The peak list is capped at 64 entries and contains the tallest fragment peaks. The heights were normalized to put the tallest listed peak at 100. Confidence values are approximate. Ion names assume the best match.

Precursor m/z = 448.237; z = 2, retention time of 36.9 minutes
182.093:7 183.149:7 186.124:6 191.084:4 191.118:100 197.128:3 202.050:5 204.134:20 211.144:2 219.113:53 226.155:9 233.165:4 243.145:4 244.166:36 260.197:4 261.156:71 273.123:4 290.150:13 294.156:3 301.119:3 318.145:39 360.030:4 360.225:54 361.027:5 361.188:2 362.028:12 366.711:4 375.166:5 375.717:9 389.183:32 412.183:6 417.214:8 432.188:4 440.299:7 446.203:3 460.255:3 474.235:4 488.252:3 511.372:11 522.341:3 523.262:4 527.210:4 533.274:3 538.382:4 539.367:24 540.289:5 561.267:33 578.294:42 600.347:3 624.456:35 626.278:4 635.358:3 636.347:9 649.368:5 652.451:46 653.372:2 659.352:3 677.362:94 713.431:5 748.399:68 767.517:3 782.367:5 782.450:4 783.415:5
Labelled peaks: [(191.118, "a2"), (677.362, "y6"), (261.156, "y3"), (748.399, "y7"), (360.225, "y4"), (219.113, "b2"), (578.294, "y5"), (318.145, "internal VW(+31.99)"), (561.267, "y5-NH3"), (389.183, "internal AVW(+31.99)"), (204.134, "y2"), (290.150, "internal VW(+31.99)-CO"), (417.214, "internal VW(+31.99)V"), (186.124, "y2-H2O"), (375.166, "internal W(+31.99)VG"), (432.188, "internal W(+31.99)VGG"), (243.145, "y3-H2O"), (474.235, "internal VW(+31.99)VG"), (488.252, "internal AVW(+31.99)V")]
Candidates, best first:
  FAVW(+31.99)VGGK, 90%
Elemental formula: C43H62N10O11; Matched intensity: 66%; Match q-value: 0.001; Protein: Sulfite reductase, dissimilatory-type, beta subunit (dsrB-1, Q8KE39); Location: 260-267; Order not shown by the fragments: G7-K8

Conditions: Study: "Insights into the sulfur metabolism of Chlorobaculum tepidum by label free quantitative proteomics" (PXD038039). Biological source: Chlorobaculum tepidum TLS. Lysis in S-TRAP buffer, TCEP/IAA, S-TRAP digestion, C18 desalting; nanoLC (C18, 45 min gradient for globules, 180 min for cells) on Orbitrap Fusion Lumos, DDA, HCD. Experimental condition: material: extracellular sulfur globules; time: 40 hours post incubation. Protein digestion was performed with trypsin. The spectra were recorded with HCD fragmentation.